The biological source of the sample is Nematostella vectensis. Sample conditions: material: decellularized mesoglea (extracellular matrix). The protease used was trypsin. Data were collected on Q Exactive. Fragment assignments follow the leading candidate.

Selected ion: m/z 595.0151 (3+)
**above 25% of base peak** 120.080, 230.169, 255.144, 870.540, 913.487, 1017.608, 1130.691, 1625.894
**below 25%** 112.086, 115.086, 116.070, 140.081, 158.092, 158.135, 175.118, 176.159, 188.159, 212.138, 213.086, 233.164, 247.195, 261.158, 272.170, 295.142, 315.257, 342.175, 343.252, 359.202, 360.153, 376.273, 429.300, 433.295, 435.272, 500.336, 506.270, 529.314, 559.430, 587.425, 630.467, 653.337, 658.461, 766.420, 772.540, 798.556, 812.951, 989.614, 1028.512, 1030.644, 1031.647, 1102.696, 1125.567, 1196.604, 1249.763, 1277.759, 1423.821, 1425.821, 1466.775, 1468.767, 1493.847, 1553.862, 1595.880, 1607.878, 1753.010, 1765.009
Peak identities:
112.09: imm R-NH3
120.08: imm F
158.09: y1-NH3
175.12: y1
213.09: int PD
230.17: intact tag
233.16: int FI-CO
255.14: y2-NH3
261.16: int FI
272.17: y2
295.14: int FF
342.18: y3-NH3
359.20: y3
360.15: int PDF
506.27: y4
559.43: a1
587.43: b1
630.47: a2
653.34: y5
658.46: b2
766.42: y6
870.54: b4
913.49: y7
989.61: a5
1017.61: b5
1028.51: y8
1102.70: a6
1125.57: y9
1130.69: b6
1196.60: y10
1249.76: a7
1277.76: b7
1493.85: b9-H2O
Best match: [TMT6plex]-K[TMT6plex]APDFIFFSPR (secure)
Mods: a TMT 6/10/11-plex tag on the N-terminus and a TMT 6/10/11-plex tag on K1
Monoisotopic mass: 1782.0234 Da
Bonds covered: 10 of 10
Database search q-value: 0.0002
Protein's organism: Nematostella vectensis
Neutral mass: 1782.023 Da
Residues whose order the peaks leave open: none